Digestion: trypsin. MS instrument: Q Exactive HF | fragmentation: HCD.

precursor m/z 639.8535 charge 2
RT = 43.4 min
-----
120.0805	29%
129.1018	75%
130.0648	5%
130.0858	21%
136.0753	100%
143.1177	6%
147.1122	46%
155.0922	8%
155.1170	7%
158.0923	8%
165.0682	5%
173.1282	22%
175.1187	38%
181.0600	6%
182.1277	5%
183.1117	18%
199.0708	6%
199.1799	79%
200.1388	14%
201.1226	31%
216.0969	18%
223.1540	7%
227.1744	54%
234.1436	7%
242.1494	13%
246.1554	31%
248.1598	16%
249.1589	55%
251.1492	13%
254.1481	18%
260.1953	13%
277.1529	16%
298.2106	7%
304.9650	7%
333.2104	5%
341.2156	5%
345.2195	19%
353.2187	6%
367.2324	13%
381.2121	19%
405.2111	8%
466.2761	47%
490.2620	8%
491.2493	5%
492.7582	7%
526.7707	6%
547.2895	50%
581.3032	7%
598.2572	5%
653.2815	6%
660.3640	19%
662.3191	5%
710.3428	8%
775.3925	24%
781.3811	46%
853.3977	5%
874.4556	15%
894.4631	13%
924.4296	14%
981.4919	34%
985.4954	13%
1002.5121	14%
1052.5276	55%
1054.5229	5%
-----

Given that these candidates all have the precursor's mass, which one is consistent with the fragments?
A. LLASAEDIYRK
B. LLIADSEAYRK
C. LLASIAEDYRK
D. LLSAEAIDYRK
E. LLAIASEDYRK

C; LLASIAEDYRK. Matched b and y ions: 9 for A, 5 for B, 12 for C, 7 for D and 10 for E.

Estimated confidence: 99%
Peak labels: y1-H2O (129.10), y1-NH3 (130.09), immonium Y (136.08), y1 (147.11), SI-CO internal (173.13), SI-H2O internal (183.11), a2 (199.18), SI internal (201.12), b2 (227.17), b3 (298.21), b4-H2O (367.23), y3 (466.28), y8(2+) (491.25), y9(2+) (526.77), y4 (581.30), y5 (710.34), y6 (781.38), y7 (894.46), y8 (981.49), y9 (1052.53)